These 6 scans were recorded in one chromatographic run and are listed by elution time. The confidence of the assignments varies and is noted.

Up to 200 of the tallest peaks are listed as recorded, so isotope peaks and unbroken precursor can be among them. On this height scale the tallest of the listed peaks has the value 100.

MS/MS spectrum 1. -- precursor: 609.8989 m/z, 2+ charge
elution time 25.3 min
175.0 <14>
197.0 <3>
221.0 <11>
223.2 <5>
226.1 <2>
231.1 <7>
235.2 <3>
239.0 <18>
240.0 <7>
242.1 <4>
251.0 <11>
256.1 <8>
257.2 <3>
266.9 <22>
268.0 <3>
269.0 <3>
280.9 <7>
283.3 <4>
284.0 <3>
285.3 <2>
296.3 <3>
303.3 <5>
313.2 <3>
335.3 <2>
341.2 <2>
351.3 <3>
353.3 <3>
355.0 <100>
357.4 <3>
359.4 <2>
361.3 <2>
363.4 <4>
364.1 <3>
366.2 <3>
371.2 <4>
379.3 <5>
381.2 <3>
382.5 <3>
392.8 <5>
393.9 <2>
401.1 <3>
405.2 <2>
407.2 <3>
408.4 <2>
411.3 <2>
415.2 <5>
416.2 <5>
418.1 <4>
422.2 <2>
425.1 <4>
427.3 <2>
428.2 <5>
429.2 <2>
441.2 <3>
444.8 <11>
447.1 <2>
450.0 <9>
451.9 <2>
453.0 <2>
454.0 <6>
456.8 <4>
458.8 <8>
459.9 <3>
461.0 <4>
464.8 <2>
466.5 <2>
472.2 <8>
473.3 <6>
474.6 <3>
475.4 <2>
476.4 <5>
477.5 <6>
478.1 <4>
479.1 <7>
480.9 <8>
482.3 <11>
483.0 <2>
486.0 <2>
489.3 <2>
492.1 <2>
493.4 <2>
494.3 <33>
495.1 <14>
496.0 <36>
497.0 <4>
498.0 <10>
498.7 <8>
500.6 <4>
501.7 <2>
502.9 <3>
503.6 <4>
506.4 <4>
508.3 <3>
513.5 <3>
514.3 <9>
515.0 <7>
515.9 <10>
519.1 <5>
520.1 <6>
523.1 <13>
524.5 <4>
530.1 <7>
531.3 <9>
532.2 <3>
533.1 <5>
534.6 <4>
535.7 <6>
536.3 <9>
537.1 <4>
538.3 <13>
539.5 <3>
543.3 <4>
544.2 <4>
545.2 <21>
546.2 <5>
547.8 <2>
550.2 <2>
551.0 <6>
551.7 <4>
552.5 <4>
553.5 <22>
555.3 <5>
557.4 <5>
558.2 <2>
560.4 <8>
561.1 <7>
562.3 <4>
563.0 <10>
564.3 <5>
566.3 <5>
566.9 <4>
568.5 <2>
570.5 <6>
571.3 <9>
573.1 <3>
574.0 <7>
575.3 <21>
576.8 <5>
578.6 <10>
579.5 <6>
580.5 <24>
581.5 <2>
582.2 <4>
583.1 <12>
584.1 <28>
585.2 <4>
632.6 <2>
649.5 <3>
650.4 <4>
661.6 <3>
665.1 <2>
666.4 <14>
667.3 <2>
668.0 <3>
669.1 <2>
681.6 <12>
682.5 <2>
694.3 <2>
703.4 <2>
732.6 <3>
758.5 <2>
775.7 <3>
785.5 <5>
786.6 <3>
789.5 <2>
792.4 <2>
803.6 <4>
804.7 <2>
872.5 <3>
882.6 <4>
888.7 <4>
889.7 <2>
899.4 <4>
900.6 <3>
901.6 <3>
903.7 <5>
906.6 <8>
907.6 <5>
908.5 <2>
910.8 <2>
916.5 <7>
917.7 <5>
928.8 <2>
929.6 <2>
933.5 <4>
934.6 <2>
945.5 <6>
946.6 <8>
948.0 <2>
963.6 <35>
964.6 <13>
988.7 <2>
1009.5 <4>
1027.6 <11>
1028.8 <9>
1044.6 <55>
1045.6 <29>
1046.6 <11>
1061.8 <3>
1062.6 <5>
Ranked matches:
- VRGPKKHLKR	99%
What each peak is: 175.0 (y1), 303.3 (y2), 553.5 (y4), 906.6 (y7), 963.6 (y8), 482.3 (y8++), 560.4 (y9++), 256.1 (b2), 313.2 (b3), 538.3 (b5), 666.4 (b6), 1044.6 (b9), 536.3 (y4-NH3), 785.5 (b7-H2O), 1027.6 (b9-NH3), 539.5 (b5 isotope), 667.3 (b6 isotope), 786.6 (b7-H2O isotope), 907.6 (y7 isotope), 964.6 (y8 isotope), 1028.8 (b9-NH3 isotope), 1045.6 (b9 isotope)

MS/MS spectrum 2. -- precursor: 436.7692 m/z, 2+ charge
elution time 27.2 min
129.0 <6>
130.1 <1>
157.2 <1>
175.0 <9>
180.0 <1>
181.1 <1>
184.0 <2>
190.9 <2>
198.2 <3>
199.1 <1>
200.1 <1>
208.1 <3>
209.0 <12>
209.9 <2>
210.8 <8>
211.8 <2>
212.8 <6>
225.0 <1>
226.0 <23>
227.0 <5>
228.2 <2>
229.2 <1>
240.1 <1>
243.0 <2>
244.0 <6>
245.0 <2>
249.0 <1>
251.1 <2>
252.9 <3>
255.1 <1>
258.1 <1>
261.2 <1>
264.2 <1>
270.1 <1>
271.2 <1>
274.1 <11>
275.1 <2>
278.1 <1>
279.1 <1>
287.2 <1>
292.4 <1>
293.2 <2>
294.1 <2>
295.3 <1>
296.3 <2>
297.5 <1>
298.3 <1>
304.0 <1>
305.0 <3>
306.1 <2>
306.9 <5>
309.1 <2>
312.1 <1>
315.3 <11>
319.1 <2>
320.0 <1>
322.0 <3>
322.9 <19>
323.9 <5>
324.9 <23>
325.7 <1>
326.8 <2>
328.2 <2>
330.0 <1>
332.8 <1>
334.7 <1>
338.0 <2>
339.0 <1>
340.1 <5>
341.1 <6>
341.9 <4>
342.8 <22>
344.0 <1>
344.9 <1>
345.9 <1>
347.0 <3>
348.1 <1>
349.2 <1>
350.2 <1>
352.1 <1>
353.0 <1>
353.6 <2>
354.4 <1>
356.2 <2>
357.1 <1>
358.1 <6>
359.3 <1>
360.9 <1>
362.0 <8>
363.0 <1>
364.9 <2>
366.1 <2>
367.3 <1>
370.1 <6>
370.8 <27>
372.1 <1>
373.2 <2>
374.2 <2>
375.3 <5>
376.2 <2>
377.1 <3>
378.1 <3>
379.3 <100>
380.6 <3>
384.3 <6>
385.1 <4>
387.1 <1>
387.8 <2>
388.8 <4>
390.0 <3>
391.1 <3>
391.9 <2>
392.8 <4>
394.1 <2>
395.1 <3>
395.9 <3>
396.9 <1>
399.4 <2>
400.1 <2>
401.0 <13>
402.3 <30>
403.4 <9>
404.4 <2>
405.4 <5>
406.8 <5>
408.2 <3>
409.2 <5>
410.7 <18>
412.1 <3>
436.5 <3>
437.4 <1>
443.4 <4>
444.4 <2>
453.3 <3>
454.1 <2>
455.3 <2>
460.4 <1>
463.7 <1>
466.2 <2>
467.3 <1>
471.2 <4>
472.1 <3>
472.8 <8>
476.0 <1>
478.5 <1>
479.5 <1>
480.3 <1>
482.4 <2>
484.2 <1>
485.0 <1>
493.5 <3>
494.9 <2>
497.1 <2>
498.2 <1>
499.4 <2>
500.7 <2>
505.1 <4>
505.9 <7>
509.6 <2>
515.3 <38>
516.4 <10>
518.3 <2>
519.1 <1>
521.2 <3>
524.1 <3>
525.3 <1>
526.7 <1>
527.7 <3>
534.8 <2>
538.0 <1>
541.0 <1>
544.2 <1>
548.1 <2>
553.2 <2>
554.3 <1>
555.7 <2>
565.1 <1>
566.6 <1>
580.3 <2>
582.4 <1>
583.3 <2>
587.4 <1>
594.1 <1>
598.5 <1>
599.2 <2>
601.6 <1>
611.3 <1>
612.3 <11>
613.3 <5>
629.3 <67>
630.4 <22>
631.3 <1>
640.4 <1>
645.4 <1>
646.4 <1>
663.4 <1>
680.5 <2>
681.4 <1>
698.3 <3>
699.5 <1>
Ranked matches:
- DKNLKVR	99%
What each peak is: 175.0 (y1), 274.1 (y2), 402.3 (y3), 515.3 (y4), 629.3 (y5), 315.3 (y5++), 379.3 (y6++), 244.0 (b2), 358.1 (b3), 471.2 (b4), 698.3 (b6), 612.3 (y5-NH3), 226.0 (b2-H2O), 340.1 (b3-H2O), 341.1 (b3-NH3), 359.3 (b3 isotope), 403.4 (y3 isotope), 516.4 (y4 isotope), 613.3 (y5-NH3 isotope), 630.4 (y5 isotope), 699.5 (b6 isotope)

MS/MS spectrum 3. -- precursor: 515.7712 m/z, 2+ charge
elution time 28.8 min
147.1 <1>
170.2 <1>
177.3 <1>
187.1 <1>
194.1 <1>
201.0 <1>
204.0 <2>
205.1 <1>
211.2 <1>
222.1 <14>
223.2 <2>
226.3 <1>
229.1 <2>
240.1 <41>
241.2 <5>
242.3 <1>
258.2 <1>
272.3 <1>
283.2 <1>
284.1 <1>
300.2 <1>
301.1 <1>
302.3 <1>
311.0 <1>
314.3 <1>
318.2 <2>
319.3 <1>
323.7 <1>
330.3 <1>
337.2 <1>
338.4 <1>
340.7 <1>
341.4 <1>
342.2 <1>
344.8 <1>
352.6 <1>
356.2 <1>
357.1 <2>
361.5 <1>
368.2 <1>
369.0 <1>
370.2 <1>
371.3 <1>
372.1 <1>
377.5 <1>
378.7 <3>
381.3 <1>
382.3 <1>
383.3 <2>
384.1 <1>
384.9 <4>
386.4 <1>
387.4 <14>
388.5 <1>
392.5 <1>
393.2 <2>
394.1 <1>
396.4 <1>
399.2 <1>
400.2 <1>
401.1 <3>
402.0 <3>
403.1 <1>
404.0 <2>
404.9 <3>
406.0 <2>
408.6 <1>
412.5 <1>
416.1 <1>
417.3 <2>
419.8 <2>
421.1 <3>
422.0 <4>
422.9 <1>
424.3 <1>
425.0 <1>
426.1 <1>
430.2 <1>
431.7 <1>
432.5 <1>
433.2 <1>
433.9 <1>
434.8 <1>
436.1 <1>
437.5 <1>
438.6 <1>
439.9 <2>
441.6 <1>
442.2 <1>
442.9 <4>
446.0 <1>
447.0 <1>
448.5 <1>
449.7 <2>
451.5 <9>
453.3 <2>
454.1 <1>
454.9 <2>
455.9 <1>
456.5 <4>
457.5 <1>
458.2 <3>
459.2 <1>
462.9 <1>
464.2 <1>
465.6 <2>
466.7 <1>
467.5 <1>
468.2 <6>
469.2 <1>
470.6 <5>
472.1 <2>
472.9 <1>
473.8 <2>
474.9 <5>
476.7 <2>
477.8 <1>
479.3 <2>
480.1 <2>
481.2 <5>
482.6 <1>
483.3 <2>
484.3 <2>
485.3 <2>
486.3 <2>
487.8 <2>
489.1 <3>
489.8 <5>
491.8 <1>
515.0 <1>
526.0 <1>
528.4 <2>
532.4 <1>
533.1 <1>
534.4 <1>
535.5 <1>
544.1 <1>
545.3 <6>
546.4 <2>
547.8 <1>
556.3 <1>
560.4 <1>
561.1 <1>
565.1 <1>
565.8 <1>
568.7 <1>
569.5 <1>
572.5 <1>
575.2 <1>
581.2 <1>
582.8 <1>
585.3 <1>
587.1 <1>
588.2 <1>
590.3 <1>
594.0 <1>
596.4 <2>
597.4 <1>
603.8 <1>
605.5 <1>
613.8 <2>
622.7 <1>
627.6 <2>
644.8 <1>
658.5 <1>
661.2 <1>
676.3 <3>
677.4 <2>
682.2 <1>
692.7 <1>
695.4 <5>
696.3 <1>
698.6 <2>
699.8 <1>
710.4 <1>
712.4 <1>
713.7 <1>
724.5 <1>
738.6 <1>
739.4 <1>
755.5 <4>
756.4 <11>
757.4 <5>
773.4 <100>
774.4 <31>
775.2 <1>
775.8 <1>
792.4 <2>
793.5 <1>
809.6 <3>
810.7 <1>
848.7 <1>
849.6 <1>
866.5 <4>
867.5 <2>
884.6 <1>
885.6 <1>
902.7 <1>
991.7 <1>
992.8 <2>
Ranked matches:
- EKPMKVNGQ	99%
What each peak is: 204.0 (y2), 545.3 (y5), 676.3 (y6), 773.4 (y7), 387.4 (y7++), 451.5 (y8++), 755.5 (y7-H2O), 756.4 (y7-NH3), 240.1 (b2-H2O), 468.2 (b4-H2O), 596.4 (b5-H2O), 695.4 (b6-H2O), 866.5 (b8-H2O), 469.2 (b4-H2O isotope), 546.4 (y5 isotope), 597.4 (b5-H2O isotope), 696.3 (b6-H2O isotope), 757.4 (y7-NH3 isotope), 774.4 (y7 isotope), 867.5 (b8-H2O isotope)

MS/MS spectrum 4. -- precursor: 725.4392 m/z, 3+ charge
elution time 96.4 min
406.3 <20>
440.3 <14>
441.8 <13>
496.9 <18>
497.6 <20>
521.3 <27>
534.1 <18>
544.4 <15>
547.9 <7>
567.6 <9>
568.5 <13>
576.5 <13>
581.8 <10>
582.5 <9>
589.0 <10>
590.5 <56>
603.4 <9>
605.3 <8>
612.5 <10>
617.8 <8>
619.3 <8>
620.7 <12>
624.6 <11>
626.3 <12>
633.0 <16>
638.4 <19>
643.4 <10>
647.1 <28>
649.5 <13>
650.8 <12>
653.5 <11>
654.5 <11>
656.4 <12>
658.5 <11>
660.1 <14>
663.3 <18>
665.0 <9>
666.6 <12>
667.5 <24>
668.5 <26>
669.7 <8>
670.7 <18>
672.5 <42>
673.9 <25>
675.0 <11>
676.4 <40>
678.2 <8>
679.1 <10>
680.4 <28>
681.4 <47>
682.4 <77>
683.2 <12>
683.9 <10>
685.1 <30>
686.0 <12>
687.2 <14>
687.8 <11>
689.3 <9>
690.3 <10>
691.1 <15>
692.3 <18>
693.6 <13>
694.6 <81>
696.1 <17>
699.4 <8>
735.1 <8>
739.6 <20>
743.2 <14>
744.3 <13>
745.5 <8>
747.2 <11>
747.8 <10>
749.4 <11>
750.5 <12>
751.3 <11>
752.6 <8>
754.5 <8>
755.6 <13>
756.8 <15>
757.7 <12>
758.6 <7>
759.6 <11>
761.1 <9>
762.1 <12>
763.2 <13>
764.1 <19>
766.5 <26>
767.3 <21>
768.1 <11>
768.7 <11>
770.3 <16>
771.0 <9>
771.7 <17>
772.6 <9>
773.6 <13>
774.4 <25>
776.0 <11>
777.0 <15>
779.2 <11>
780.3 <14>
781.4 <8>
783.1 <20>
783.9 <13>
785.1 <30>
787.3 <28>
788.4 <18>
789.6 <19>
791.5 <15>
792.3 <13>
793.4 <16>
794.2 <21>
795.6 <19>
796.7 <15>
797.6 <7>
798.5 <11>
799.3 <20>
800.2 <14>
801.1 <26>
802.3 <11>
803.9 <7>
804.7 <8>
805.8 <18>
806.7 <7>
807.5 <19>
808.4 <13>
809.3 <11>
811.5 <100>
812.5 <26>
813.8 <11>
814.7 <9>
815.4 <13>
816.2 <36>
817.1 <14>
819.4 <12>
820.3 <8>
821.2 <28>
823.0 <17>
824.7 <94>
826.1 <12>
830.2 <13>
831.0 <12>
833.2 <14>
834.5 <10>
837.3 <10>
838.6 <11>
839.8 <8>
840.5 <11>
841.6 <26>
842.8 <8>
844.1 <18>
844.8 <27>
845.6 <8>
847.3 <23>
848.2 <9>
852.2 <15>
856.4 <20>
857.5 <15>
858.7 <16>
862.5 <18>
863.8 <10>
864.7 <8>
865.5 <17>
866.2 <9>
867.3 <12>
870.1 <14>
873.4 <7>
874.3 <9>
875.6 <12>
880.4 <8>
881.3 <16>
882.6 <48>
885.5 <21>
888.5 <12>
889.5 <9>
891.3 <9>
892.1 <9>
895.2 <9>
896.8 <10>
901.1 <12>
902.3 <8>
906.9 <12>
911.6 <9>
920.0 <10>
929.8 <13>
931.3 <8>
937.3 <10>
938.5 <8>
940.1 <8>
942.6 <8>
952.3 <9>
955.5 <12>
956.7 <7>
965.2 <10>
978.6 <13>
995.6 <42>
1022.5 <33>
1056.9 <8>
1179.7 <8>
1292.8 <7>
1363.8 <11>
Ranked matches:
- GVLKAVGNVNNIIAPAVVKANL	99%
What each peak is: 544.4 (y5), 643.4 (y6), 811.5 (y8), 882.6 (y9), 995.6 (y10), 803.9 (y16++), 1179.7 (b12), 590.5 (b12++), 1292.8 (b13), 647.1 (b13++), 1363.8 (b14), 682.4 (b14++), 816.2 (b17++), 929.8 (b19++), 1022.5 (b21++), 812.5 (y8 isotope)

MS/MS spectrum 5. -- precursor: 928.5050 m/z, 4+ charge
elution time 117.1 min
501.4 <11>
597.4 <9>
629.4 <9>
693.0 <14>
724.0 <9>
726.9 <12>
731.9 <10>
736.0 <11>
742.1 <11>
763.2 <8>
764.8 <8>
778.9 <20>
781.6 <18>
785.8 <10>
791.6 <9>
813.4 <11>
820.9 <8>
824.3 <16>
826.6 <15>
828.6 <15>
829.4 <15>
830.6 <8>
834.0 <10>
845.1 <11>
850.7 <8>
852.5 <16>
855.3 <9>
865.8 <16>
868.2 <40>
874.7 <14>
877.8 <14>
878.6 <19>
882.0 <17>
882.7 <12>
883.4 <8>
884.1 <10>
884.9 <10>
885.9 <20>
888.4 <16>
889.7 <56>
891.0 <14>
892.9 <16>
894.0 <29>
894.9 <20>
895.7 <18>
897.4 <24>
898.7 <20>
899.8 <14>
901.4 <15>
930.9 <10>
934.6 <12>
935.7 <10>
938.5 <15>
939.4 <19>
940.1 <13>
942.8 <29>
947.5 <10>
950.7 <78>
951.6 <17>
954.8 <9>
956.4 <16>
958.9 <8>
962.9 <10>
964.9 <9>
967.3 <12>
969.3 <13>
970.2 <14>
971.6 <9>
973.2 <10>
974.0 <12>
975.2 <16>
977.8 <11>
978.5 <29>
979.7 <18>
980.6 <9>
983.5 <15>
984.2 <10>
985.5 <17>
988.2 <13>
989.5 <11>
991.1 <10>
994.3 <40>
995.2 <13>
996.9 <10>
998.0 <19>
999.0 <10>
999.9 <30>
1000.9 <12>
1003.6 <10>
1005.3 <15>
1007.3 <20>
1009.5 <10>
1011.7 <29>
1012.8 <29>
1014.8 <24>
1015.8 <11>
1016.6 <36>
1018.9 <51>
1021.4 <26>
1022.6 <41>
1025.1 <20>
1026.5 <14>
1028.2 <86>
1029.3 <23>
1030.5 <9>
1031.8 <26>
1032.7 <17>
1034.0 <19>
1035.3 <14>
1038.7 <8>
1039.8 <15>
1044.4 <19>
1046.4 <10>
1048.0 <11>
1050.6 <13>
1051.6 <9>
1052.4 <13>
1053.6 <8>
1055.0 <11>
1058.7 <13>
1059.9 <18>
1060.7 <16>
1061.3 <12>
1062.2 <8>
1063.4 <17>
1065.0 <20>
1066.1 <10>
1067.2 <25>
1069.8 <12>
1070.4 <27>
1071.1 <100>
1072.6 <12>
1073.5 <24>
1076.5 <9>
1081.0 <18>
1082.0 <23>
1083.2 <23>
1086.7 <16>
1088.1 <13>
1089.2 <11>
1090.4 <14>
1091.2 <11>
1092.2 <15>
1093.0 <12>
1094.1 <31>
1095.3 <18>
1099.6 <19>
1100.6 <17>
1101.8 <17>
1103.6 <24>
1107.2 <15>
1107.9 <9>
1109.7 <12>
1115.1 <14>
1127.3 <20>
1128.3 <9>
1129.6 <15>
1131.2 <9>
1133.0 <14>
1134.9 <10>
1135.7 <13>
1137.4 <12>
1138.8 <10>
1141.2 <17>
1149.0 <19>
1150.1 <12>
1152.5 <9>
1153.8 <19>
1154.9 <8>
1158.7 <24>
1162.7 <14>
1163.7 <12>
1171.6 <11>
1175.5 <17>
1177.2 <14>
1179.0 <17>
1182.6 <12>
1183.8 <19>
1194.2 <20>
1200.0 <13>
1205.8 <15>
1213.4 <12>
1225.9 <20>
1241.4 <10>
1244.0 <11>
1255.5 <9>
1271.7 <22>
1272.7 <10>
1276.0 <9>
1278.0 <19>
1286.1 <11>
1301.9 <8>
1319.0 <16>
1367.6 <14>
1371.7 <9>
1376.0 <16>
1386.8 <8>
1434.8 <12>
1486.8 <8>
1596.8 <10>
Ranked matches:
- DRHILVPMPVLISSPSNVIAREELTVITQPNPSS selected as M+1	75%
What each peak is: 501.4 (y5), 629.4 (y6), 1028.2 (y19++), 1158.7 (b10), 1271.7 (b11), 1035.3 (b19++), 1071.1 (b20++), 1213.4 (b22++), 994.3 (b27+++), 1272.7 (b11 isotope)

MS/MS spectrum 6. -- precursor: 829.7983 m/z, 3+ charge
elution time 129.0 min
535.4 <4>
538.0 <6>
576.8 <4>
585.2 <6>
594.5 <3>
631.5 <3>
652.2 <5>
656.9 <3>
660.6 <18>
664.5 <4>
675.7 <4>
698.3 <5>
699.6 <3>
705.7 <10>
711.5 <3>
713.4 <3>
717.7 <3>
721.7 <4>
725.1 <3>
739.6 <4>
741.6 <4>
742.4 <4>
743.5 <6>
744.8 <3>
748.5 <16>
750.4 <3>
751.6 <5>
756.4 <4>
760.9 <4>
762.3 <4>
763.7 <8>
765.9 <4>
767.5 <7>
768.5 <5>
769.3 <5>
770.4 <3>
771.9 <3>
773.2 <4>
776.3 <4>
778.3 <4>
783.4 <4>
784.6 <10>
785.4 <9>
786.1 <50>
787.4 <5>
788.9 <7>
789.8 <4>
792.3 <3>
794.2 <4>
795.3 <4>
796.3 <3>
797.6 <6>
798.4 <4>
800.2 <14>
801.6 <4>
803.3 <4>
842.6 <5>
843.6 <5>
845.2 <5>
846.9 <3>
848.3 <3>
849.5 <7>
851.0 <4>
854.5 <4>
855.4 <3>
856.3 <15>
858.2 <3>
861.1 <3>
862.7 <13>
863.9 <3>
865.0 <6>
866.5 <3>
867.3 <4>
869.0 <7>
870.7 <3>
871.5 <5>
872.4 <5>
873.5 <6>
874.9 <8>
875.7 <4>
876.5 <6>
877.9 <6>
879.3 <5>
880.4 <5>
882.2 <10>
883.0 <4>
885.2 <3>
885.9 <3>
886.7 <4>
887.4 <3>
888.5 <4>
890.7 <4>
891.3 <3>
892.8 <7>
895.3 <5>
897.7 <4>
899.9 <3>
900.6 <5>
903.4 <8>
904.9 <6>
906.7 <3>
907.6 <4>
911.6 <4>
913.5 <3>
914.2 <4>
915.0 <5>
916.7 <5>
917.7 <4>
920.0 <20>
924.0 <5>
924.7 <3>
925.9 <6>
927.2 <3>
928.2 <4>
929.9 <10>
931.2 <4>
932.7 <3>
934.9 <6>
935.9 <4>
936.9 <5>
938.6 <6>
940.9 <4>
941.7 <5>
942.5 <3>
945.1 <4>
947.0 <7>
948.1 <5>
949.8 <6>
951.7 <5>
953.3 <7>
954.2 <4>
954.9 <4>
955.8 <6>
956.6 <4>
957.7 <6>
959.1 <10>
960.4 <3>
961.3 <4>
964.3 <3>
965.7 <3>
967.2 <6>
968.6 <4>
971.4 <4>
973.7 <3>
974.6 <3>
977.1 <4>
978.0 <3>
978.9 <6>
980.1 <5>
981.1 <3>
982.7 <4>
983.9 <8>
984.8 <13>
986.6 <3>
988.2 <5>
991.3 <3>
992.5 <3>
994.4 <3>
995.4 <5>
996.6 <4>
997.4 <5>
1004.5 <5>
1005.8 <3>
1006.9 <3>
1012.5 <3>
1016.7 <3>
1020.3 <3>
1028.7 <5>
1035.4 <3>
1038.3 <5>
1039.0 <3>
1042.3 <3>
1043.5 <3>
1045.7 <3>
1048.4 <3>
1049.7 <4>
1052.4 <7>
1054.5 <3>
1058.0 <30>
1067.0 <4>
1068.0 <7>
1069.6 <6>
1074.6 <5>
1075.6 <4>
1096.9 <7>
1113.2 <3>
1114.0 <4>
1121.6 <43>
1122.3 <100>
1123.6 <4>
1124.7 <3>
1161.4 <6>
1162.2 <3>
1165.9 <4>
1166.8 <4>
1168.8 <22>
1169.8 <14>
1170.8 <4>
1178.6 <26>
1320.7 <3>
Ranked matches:
- DGLVWGLSKLVPVGFGVNKFQIN	99%
What each peak is: 763.7 (y6), 862.7 (y7), 660.6 (y12++), 959.1 (y18++), 741.6 (b7), 1168.8 (b11), 920.0 (b18++), 1058.0 (b20++), 705.7 (b20+++), 1121.6 (b21++), 748.5 (b21+++), 1178.6 (b22++), 786.1 (b22+++), 863.9 (y7 isotope), 1169.8 (b11 isotope)

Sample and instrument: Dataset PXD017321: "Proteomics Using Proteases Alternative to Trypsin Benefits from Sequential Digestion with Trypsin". organism=Schizosaccharomyces pombe OY26. Sample details: strain: oy26; material: whole cell lysate; extract: in-gel digest with AspN. The protein sample was treated with Asp-N for digestion. The instrument in this experiment was LTQ Orbitrap Elite; ions were fragmented by CID. Fragment m/z values are accurate only to about 0.5.